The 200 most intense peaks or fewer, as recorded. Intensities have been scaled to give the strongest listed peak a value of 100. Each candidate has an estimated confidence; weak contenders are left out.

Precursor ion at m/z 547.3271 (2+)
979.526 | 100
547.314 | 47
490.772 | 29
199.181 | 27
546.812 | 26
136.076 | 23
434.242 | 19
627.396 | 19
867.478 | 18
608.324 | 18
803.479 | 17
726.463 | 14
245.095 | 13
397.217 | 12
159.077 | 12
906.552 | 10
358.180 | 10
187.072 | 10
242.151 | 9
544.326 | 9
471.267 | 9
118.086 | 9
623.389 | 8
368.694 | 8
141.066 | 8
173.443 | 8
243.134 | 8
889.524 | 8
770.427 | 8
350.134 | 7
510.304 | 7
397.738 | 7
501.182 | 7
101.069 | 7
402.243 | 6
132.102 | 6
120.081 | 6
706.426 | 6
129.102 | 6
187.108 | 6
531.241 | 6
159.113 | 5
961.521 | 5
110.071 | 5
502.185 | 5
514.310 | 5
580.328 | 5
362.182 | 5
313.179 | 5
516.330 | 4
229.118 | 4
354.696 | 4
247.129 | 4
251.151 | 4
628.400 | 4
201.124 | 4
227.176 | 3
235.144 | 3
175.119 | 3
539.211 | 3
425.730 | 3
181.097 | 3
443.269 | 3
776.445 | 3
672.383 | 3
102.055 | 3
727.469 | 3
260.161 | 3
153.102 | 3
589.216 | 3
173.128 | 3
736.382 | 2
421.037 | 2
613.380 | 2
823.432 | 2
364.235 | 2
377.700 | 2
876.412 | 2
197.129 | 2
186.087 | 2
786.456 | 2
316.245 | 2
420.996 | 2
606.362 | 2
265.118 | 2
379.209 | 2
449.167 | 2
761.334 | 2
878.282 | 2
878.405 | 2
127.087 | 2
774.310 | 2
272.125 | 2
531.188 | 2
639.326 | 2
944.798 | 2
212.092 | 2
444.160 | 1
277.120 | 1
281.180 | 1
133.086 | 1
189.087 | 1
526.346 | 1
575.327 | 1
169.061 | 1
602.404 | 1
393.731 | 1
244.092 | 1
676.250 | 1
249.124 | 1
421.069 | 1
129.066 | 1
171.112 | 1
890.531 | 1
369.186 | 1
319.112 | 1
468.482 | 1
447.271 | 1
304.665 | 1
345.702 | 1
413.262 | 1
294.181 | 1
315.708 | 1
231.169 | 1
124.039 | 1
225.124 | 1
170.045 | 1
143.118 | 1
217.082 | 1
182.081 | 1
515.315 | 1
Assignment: LIPM[Oxidation]IIHQL
Estimated probability: 0.99
Molecular formula: C51H88N12O12S | Monoisotopic mass: 1092.6365 Da | Error: +2.8 ppm | Share of listed intensity explained: 27% | Bonds covered: 7 of 8 | Precursor neutral mass: 1092.640 Da | Residues the ladder does not order: none
Labelled peaks: 110.071 [Imm-H], 132.102 [y1], 199.181 [a2], 227.176 [b2], 242.151 [y2-H2O], 243.134 [y2-NH3], 260.161 [y2], 358.180 [int. IPM[Oxidation]], 364.235 [int. IIH], 379.209 [y3-H2O], 397.217 [y3], 402.243 [y7-CH4SO^2+], 425.730 [y7-NH3^2+], 434.242 [y7^2+], 443.269 [a4], 471.267 [b4], 510.304 [y4], 606.362 [y5-NH3], 608.324 [int. PM[Oxidation]IIH], 623.389 [y5], 706.426 [y6-CH4SO], 736.382 [int. PM[Oxidation]IIHQ], 770.427 [y6], 803.479 [y7-CH4SO], 867.478 [y7]

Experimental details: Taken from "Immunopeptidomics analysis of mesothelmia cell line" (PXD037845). The sample was obtained from Homo sapiens. Undigested sample; no protease applied. The data come from Orbitrap Fusion.